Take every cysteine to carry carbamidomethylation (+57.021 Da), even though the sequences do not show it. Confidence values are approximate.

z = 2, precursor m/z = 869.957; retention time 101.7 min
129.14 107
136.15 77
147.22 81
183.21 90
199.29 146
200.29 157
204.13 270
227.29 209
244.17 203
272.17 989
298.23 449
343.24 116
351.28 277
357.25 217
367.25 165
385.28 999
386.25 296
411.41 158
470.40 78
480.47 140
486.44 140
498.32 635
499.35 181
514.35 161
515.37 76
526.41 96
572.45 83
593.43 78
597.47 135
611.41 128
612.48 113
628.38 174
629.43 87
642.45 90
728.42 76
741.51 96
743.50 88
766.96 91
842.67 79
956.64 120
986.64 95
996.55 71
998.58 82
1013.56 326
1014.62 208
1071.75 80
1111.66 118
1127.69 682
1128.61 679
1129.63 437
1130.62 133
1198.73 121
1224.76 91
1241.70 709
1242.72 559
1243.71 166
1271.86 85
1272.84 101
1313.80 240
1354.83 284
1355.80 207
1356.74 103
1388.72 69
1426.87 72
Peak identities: 129.14 (y1-H2O) | 136.15 (immonium Y) | 147.22 (y1) | 183.21 (b2-H2O) | 204.13 (y2) | 244.17 (a3) | 272.17 (b3) | 351.28 (y3) | 357.25 (a4) | 367.25 (b4-H2O) | 385.28 (b4) | 386.25 (b4 13C) | 470.40 (a5) | 480.47 (b5-H2O) | 498.32 (b5) | 499.35 (b5 13C) | 514.35 (y4) | 593.43 (b6-H2O) | 611.41 (b6) | 628.38 (y5) | 629.43 (y5 13C) | 741.51 (y6) | 842.67 (y7) | 956.64 (y8) | 996.55 (y9-NH3) | 998.58 (b10) | 1013.56 (y9) | 1014.62 (y9 13C) | 1111.66 (b11) | 1128.61 (y10) | 1129.63 (y10 13C) | 1224.76 (y11-NH3) | 1241.70 (y11) | 1242.72 (y11 13C) | 1354.83 (y12) | 1355.80 (y12 13C) | 1388.72 (b13)
Ranking:
  [Acetyl]-TGALLLDGNTLNYFGK (85%)
Modifications: acetylation on the N-terminus; Calculated monoisotopic mass: 1737.8938 Da; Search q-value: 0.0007; Measured neutral mass: 1737.899 Da

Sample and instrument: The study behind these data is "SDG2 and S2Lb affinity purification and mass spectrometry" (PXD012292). Sample: Arabidopsis thaliana. Affinity purification-mass spectrometry was used to identify proteins interacting with the Arabidopsis histone H3K4 methyltransferase SDG2 and the COMPASS-like subunit S2Lb. Immunoprecipitates from myc-SDG2 and S2Lb-GFP expressing seedlings were compared with wild-type seedling controls across biological replicates. The peptides come from proteins digested with trypsin. Measurements were performed with Orbitrap Fusion as the instrument. Expect fragment mass errors of up to 0.5 m/z.